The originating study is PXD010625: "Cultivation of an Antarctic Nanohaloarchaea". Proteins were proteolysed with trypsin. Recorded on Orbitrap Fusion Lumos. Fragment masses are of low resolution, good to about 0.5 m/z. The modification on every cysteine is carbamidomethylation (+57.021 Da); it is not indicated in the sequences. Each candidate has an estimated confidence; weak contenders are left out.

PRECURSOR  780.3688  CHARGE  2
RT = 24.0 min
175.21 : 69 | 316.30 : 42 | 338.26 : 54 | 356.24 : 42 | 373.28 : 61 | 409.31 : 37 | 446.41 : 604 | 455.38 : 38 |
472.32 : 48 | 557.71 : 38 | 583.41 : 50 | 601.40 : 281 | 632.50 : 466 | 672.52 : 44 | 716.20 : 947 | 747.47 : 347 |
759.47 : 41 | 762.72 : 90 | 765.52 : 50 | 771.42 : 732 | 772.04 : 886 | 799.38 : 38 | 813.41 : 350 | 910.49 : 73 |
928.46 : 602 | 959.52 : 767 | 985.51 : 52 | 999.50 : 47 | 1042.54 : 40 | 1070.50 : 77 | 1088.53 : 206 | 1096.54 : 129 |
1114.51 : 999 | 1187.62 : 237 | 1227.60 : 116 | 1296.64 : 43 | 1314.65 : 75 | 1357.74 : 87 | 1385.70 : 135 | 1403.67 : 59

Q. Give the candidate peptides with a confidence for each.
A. ESRVEPDDADLSAR
Probability correct: 0.99

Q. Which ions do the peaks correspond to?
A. [(175.21, "y1"), (316.30, "y3-NH3"), (356.24, "b3-NH3"), (373.28, "b3"), (446.41, "y4"), (455.38, "b4-NH3"), (472.32, "b4"), (583.41, "b5-H2O"), (601.40, "b5"), (632.50, "y6"), (672.52, "y12++"), (716.20, "y13++"), (747.47, "y7"), (771.42, "precursor-H2O++"), (813.41, "b7"), (910.49, "b8-H2O"), (928.46, "b8"), (959.52, "y9"), (999.50, "b9"), (1070.50, "y10-H2O"), (1088.53, "y10"), (1096.54, "b10-H2O"), (1114.51, "b10"), (1187.62, "y11"), (1227.60, "b11"), (1296.64, "b12-H2O"), (1314.65, "b12"), (1357.74, "a13"), (1385.70, "b13")]